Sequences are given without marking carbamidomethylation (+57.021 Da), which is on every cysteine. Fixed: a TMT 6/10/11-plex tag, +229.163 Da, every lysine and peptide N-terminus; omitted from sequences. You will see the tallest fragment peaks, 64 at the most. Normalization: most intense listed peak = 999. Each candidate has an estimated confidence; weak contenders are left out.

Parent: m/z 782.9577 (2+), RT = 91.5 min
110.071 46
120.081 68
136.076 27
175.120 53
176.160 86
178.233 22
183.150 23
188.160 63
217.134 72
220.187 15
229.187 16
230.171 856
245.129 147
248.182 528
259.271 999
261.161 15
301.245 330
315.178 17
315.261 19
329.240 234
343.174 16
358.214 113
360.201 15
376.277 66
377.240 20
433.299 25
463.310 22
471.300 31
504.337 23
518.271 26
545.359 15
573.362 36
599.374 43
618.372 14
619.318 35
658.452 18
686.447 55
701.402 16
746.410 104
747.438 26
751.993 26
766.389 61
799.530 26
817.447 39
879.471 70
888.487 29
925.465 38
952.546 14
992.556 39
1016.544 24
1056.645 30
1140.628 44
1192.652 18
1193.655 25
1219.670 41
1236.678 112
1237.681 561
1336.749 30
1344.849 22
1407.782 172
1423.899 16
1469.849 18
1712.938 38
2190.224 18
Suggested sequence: VPFIIFTASGGAR
Probability: 99%
Alternatives: none found
Mods: only the fixed ones | Bond coverage: 8 of 12 | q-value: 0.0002 | From protein: Acetyl-coenzyme A carboxylase carboxyl transferase subunit beta (accD, C0SP93) | Location: 156-168 | Observed mass: 1563.901 Da | Order not shown by the fragments: P2-F3, A8-S9, G10-A12
Peaks accounted for: 175.120 [y1]; 360.201 [y4]; 518.271 [y6]; 619.318 [y7]; 766.389 [y8]; 879.471 [y9]; 992.556 [y10]; 1236.678 [y12]; 329.240 [b1]; 573.362 [b3]; 686.447 [b4]; 799.530 [b5]; 343.174 [y4-NH3]; 301.245 [a1]; 658.452 [a4]; 358.214 [int(PFI)]; 471.300 [int(PFII)]; 618.372 [int(PFIIF)]; 120.081 [Imm-F]; 230.171 [tag ion]

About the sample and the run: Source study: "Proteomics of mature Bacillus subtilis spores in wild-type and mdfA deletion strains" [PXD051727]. Species: Bacillus subtilis PY79. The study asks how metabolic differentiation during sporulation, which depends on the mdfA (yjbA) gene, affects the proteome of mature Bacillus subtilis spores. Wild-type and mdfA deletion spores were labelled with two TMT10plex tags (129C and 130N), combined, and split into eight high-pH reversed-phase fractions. The peptides come from proteins digested with trypsin. Spectrometer: Orbitrap Fusion.